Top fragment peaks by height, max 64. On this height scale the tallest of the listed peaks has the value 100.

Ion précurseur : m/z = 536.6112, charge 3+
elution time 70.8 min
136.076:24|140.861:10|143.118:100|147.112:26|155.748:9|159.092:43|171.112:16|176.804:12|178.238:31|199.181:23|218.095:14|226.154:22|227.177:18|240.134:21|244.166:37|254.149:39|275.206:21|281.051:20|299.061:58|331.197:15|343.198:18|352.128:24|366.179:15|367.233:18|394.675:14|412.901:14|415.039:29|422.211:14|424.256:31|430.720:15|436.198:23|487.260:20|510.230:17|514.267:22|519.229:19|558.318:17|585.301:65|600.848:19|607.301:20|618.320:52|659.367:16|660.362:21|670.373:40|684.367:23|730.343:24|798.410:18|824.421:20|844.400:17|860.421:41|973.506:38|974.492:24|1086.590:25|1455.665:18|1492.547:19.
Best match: GIS[Phospho]ALLLNQGNGDKK (99%)
Molecular formula: C65H115N20O25P | Theoretical neutral mass: 1606.8080 Da | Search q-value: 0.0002 | Observed mass: 1606.812 Da | Residues whose order the peaks leave open: G1-I2, S3-L5, N8-Q9, G10-D13
Fragment ions:
143.118: a2
147.112: y1
171.112: b2
240.134: b3-H3PO4
275.206: y2
352.128: int. IS[Phospho]A
424.256: b5-H3PO4
487.260: y9²⁺
618.320: y6
670.373: y13-H3PO4²⁺
860.421: y8
973.506: y9
1086.590: y10

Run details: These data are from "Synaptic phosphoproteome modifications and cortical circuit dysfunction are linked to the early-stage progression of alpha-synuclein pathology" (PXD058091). Organism(s): Mus musculus. Sample conditions: strain: C57; material: sensorimotor cortex homogenate; treatment: alpha-synuclein preformed fibrils; time: 3 months post-injection; extract: phosphopeptide enrichment (PolyMAC). Digestion: trypsin. MS instrument: Orbitrap Fusion Lumos | fragmentation: HCD.